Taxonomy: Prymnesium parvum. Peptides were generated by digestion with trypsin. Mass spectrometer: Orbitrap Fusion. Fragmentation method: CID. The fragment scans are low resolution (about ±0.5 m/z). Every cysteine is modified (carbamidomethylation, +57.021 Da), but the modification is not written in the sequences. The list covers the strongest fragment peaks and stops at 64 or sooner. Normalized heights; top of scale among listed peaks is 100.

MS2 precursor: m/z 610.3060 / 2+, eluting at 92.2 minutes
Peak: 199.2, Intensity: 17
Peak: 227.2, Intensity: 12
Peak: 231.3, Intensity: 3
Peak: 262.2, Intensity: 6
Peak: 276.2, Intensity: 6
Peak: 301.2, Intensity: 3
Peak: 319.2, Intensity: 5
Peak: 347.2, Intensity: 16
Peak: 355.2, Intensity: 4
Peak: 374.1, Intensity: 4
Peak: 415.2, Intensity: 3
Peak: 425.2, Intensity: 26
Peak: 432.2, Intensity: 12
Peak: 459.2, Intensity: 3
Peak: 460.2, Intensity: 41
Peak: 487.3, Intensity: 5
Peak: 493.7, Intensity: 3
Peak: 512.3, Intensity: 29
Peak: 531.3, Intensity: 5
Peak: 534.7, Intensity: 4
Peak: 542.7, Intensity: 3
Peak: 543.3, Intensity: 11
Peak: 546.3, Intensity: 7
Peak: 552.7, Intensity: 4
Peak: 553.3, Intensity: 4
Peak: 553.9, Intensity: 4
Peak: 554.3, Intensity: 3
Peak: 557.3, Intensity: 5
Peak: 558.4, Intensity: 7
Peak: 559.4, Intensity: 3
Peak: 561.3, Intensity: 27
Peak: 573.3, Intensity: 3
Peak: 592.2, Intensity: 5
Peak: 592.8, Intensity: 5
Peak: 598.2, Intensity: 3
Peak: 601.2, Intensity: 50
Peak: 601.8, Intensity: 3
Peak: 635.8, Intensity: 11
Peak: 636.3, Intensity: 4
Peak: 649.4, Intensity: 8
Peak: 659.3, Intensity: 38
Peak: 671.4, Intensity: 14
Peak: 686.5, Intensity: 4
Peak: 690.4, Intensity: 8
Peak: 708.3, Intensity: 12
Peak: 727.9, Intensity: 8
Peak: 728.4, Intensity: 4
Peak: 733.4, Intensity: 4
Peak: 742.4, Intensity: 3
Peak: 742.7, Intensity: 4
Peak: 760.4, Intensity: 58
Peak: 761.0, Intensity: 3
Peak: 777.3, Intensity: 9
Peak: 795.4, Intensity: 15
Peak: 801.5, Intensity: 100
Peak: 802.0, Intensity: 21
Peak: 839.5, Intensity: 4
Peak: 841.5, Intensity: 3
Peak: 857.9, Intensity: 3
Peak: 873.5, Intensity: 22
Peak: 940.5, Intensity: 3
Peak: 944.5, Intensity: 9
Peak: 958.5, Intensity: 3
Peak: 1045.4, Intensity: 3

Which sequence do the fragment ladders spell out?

The precursor ion (m/z 610.3060, charge 2+) has a neutral mass of 1218.597 Da.

y ions, from the C-terminus, starting at water plus a proton (19.018):
y2 262.2: +243.2 = a gap consistent with D + K/Q, or E + N, or G + W, or R + S
y3 425.2: +163.0 = Y
y4 512.3: +87.1 = S
y5 659.3: +147.0 = F
y6 760.4: +101.1 = T
y7 873.5: +113.1 = L/I
y8 944.5: +71.0 = A
Gap between the last y ion and the whole peptide (MH+): 275.1 = a gap consistent with C(+57.02) + D, or F + K/Q, or K/Q + M(+15.99)

b series, read from the N-terminus, beginning at a proton (1.007):
b? 276.2: +275.2 = a gap consistent with C(+57.02) + D, or F + K/Q, or K/Q + M(+15.99)
b? 347.2: +71.0 = A
b? 460.2: +113.0 = L/I
b? 561.3: +101.1 = T
b? 708.3: +147.0 = F
b? 795.4: +87.1 = S
b? 958.5: +163.1 = Y
b? 1045.4: +86.9 = S
The whole peptide (MH+ - H2O) lies 156.2 above the last b ion, matching R

So far the sequence reads <275.2>ALTFSYSR, with masses in place of the unread parts. Mass does not tell L from I, so L stands for either.

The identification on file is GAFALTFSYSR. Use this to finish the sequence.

275.2: GAF, 275.127 by calculation
The peptide's calculated mass is 1218.603 Da.

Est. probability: 99%
What each peak is:
ion	m/z
y6	760.4
precursor-H2O^2	601.2
b5	460.2
y5	659.3
y4	512.3
b6	561.3
y3	425.2
y7	873.5
b4	347.2
b8	795.4
a5	432.2
b7	708.3
b6-H2O	543.3
b8-H2O	777.3
y8	944.5
b7-H2O	690.4
y9^2	546.3
y2	262.2
b3	276.2
a4	319.2
b9-H2O	940.5
b9	958.5
b10	1045.4
y6-H2O	742.4